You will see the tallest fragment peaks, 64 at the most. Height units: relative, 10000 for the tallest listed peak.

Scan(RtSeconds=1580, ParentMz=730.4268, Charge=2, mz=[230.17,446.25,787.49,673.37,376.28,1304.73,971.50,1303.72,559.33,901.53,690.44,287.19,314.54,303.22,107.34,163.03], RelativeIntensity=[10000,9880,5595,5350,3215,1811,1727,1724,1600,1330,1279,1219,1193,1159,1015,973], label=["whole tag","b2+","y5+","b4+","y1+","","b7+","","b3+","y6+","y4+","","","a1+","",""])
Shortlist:
1. (tmt)-TDLNPSNLK(tmt): 99%
Mods: a TMT 6/10/11-plex tag on the N-terminus and a TMT 6/10/11-plex tag on K9 | Theoretical neutral mass: 1458.8448 Da | Mass error: -3.9 ppm | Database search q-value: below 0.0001 | Species: Danio rerio | Measured neutral mass: 1458.839 Da | Stretches of unproven order: T1-D2, S6-N7

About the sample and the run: In terms of species, the sample is from Danio rerio. Recorded for this sample: material: testis; time: 21 days exposure. Digestion of the proteins employed trypsin. MS/MS acquired on Q Exactive.